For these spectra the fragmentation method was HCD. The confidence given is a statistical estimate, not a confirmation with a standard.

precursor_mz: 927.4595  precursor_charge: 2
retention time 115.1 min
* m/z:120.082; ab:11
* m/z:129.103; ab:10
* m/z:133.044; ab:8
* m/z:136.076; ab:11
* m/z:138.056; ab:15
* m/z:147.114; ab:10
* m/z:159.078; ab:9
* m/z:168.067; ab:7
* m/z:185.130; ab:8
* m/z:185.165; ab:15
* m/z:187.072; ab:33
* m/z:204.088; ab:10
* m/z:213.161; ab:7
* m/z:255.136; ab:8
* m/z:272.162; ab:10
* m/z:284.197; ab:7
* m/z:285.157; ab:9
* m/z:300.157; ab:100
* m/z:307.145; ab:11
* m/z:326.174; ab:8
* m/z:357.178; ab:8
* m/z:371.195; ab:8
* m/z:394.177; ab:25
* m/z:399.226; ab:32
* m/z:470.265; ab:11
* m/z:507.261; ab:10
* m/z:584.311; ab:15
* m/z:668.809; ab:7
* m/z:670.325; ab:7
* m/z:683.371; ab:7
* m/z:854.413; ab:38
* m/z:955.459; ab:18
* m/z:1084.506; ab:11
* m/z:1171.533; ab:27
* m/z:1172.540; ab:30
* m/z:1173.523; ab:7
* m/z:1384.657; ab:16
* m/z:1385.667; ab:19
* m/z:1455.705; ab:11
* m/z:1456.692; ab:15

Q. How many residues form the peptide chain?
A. 18 residues in total.

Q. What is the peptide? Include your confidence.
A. DALVAGGVSQ(deam)TPSYLSC(cam)K
Confidence in the match: confident

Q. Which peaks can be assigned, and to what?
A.
| m/z | ion |
|---|---|
| 147.11 | y1 |
| 307.15 | y2 |
| 394.18 | y3 |
| 507.26 | y4 |
| 670.33 | y5 |
| 854.41 | y7 |
| 955.46 | y8 |
| 1084.51 | y9 |
| 1171.53 | y10 |
| 1384.66 | y13 |
| 1455.71 | y14 |
| 187.07 | b2 |
| 300.16 | b3 |
| 399.23 | b4 |
| 470.27 | b5 |
| 584.31 | b7 |
| 683.37 | b8 |
| 129.10 | y1-H2O |
| 159.08 | a2 |
| 272.16 | a3 |
| 185.13 | internal AL |
| 185.17 | internal LV-CO |
| 213.16 | internal LV |
| 284.20 | internal ALV |
| 285.16 | internal VAGG |
| 133.04 | C(cam) immonium |
| 136.08 | Y immonium |
| 1172.54 | y10 13C |
| 1385.67 | y13 13C |